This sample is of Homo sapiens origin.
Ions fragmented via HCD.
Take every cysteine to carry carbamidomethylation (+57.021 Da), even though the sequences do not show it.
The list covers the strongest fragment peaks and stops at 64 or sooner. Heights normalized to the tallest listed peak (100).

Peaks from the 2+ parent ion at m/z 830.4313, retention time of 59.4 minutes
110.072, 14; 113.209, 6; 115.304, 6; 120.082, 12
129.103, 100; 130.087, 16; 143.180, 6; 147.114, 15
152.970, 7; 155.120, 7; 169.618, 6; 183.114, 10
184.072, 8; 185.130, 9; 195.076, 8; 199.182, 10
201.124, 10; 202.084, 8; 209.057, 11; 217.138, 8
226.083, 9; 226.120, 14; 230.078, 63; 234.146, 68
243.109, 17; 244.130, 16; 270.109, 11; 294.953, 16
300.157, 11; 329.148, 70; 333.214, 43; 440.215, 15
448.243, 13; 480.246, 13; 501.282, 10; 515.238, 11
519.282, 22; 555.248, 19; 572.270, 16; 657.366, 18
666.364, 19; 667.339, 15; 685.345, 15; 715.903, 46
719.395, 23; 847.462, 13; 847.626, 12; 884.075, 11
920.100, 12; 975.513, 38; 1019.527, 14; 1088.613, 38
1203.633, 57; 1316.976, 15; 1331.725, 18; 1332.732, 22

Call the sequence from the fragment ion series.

With m/z 830.4313 and charge 2+, the precursor has a neutral mass of 1658.848 Da.

From the C-terminus, the y series, with water plus one proton (19.018) as its origin:
y1 147.114: +128.096 = K
y2 234.146: +87.032 = S
y3 333.214: +99.068 = V
y4 448.243: +115.029 = D
y5 519.282: +71.039 = A
y7 719.395: +200.113 = a gap that could be L/I + S, or T + V
y8 847.462: +128.067 = Q
y9 975.513: +128.051 = Q
y10 1088.613: +113.100 = L/I
y11 1203.633: +115.020 = D
y12 1331.725: +128.092 = K
MH+ - last y ion: 328.13 = a gap, left open

Take a proton (1.007) as the start and read the b series from the N-terminus:
b2 230.078: +229.071 = a gap that could be D + N
b3 329.148: +99.070 = V
b5 572.270: +243.122 = a gap that could be D + K, or R + S
b6 685.345: +113.075 = L/I

Together the steps give <229.071>VKDLQQ<200.113>ADVSK, with each open stretch written as its mass. Any L could be I.

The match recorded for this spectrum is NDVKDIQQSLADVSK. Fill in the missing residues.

229.071: ND, 229.070 by calculation
200.113: SL, 200.116 by calculation
Total: 1658.848 Da calculated, 1658.848 Da from the precursor.

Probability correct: 99%
Ions assigned: 129.10 y1-H2O | 130.09 y1-NH3 | 147.11 y1 | 183.11 int SL-H2O | 185.13 int LA | 201.12 int SL | 202.08 a2 | 230.08 b2 | 234.15 y2 | 244.13 int KD | 300.16 int LAD | 329.15 b3 | 333.21 y3 | 440.22 b4-NH3 | 448.24 y4 | 519.28 y5 | 555.25 b5-NH3 | 572.27 b5 | 657.37 y12-H2O^2 | 666.36 y12^2 | 667.34 b6-H2O | 685.35 b6 | 715.90 y13^2 | 719.40 y7 | 847.46 y8 | 975.51 y9 | 1088.61 y10 | 1203.63 y11 | 1331.73 y12 | 1332.73 y12 13C